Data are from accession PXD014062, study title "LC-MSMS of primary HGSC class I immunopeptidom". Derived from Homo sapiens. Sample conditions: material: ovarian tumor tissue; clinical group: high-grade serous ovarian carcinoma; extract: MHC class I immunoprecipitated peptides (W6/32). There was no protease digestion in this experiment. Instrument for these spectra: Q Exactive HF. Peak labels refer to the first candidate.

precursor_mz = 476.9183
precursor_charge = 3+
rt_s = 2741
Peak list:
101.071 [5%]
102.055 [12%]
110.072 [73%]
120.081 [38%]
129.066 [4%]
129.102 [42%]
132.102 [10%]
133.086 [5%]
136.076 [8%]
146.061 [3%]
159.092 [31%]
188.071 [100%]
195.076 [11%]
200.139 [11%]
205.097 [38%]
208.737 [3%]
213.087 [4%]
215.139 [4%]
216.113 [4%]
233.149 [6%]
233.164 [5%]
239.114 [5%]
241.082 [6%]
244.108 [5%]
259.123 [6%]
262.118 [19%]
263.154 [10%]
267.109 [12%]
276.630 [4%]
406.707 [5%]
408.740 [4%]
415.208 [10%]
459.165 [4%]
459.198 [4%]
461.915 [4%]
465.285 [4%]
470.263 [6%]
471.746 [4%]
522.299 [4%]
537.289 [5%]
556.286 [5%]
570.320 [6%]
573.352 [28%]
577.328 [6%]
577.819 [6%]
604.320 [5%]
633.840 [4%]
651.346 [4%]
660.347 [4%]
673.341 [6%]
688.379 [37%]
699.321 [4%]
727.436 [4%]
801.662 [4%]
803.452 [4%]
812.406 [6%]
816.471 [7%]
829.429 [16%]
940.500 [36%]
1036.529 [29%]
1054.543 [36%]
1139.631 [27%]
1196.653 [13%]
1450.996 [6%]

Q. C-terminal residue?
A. Residue: tryptophan (W).

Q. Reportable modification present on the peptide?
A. Modifications to report: none.

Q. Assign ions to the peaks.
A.
y1 205.097
y2 262.118
b2 267.109
b4^2 276.630
b5 699.321
b6 812.406
b6^2 406.707
b7 940.500
b8 1054.543
y2-H2O 244.108
b8-H2O 1036.529
b10-NH3^2 604.320
a2 239.114
imm E 102.055
imm H 110.072
imm F 120.081
imm W 159.092

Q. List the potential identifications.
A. {"HEERFLKNIGW": "very high"}

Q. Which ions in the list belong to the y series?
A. y1 and y2.